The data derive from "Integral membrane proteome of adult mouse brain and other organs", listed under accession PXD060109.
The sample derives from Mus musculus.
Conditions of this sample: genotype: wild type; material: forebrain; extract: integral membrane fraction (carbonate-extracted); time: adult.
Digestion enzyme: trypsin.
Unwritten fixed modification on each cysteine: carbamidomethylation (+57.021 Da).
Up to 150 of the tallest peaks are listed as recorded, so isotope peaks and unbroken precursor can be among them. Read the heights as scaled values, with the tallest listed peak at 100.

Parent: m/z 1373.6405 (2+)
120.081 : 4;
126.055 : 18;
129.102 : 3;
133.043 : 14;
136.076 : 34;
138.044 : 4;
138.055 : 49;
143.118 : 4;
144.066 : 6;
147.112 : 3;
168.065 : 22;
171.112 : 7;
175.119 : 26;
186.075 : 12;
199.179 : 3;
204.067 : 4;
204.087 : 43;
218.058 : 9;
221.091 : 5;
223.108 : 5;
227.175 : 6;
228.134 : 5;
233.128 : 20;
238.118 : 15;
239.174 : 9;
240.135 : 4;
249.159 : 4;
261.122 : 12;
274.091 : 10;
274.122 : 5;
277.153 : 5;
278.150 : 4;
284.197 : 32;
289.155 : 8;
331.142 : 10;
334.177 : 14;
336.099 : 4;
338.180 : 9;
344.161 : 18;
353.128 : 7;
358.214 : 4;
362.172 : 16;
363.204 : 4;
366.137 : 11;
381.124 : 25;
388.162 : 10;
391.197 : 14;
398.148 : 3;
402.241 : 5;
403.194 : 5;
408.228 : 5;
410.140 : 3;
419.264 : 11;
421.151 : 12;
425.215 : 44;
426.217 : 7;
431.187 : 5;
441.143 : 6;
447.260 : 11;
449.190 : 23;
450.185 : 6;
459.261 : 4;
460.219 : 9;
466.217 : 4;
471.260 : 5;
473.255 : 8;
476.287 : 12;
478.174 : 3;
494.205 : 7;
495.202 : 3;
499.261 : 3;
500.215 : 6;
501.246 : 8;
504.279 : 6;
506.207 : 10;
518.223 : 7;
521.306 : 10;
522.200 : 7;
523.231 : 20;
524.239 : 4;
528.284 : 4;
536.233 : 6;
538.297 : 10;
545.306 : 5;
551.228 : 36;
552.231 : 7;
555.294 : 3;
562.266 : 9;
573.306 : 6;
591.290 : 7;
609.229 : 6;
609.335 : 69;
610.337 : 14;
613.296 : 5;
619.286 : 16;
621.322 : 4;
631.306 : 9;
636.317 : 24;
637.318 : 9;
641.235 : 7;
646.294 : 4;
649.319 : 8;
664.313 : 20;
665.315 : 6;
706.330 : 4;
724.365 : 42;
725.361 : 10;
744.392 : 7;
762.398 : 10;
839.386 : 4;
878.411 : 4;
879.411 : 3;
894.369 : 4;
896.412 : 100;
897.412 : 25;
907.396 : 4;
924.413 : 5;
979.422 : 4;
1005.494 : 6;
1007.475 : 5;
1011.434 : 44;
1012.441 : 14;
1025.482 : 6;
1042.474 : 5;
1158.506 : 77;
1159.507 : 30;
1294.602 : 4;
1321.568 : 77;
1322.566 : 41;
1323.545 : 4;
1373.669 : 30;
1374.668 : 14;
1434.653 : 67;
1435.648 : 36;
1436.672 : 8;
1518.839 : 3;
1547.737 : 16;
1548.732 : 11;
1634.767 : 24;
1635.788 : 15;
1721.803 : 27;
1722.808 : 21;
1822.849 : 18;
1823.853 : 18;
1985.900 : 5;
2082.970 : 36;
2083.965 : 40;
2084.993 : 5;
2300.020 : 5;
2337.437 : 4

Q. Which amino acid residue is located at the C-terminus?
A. Arginine, written R.

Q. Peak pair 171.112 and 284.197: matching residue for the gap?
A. Difference 113.085, in line with leucine or isoleucine (L/I) (residue mass 113.084).

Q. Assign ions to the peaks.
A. 175.119 = y1 +R, 338.180 = y2 +Y, 425.215 = y3 +S, 538.297 = y4 +I, 609.335 = y5 +A, 724.365 = y6 +D, 839.386 = y7 +D, 896.412 = y8 +G, 1011.434 = y9 +D, 1158.506 = y10 +F, 1321.568 = y11 +Y, 1434.653 = y12 +L, 1547.737 = y13 +I, 1634.767 = y14 +S, 1721.803 = y15 +S, 1822.849 = y16 +T, 1985.900 = y17 +Y, 2082.970 = y18 +P, 2300.020 = y20 +GC, 171.112 = b2 +LG, 284.197 = b3 +I, 447.260 = b4 +Y, 504.279 = b5 +G, 664.313 = b6 +C, 1025.482 = b9 +PYT, 646.294 = b6-H2O, 1007.475 = b9-H2O, 1294.602 = b12-H2O, 143.118 = a2, 419.264 = a4, 476.287 = a5, 636.317 = a6, 199.179 = internal IL-CO, 218.058 = internal GC, 221.091 = internal YG, 227.175 = internal IL, 233.128 = internal PY-CO, 249.159 = internal IY-CO, 261.122 = internal PY, 277.153 = internal IY, 334.177 = internal GIY, 344.161 = internal PYT-H2O, 362.172 = internal PYT, 381.124 = internal YGC, 391.197 = internal GIYG, 421.151 = internal CPY, 478.174 = internal YGCP, 494.205 = internal IYGC, 522.200 = internal CPYT, 536.233 = internal PYTSS, 649.319 = internal PYTSSI, 120.081 = imm. F, 133.043 = imm. C(cam), 136.076 = imm. Y, 426.217 = y3 M+1, 610.337 = y5 M+1, 637.318 = a6 M+1, 665.315 = b6 M+1, 897.412 = y8 M+1, 1012.441 = y9 M+1, 1159.507 = y10 M+1, 1322.566 = y11 M+1, 1435.648 = y12 M+1, 1548.732 = y13 M+1, 1722.808 = y15 M+1, 1823.853 = y16 M+1, 2083.965 = y18 M+1

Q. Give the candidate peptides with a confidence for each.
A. LGIYGCPYTSSILYFDGDDAISYR, secure

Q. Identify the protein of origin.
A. Contactin-associated protein 1 (Cntnap1, O54991), residues 164 to 187.

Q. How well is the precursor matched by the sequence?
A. We calculate m/z 1373.6389, so the error is +1.2 ppm.

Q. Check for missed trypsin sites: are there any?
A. No, none.